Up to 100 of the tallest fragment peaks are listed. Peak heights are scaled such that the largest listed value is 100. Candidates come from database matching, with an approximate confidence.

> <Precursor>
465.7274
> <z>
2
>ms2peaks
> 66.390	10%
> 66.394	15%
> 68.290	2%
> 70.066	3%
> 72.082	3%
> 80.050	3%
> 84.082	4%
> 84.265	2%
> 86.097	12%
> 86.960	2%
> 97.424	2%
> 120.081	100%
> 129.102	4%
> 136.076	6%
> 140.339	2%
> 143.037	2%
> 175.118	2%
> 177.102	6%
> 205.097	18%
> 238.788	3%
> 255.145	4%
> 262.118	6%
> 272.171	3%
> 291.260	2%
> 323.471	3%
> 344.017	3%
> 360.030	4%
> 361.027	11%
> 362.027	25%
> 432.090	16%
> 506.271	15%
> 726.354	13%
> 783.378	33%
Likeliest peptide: FGGYSFPR
Reliability: secure, 99%
Molecular formula: C45H59N11O11
Share of listed intensity explained: 62%
Cleavages seen: 6 of 7
Source protein: succinate dehydrogenase (sdhA, A0A060HMQ1)
Protein positions: 120-127
Organism: Nitrososphaera viennensis
Fragment assignments: y1+ +R = 175.118, y2+ +P = 272.171, y4+ +SF = 506.271, y6+ +GY = 726.354, y7+ +G = 783.378, b2+ +FG = 205.097, b3+ +G = 262.118, y2-NH3+ = 255.145, a2+ = 177.102, imm P = 70.066, imm F = 120.081, imm Y = 136.076

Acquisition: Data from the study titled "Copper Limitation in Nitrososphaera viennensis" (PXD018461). The sample is from Nitrososphaera viennensis EN76. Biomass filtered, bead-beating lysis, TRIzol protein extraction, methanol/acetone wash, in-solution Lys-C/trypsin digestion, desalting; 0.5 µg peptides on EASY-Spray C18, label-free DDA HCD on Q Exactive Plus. Sample conditions: strain: EN76; material: cells; treatment: copper limitation (TETA chelator); time: 13 days; extract: TRIzol protein extract. Enzymatic digestion was performed using trypsin. Which instrument? Q Exactive Plus. Multiply charged fragments may be listed at their singly charged m/z, since the data were charge-deconvoluted.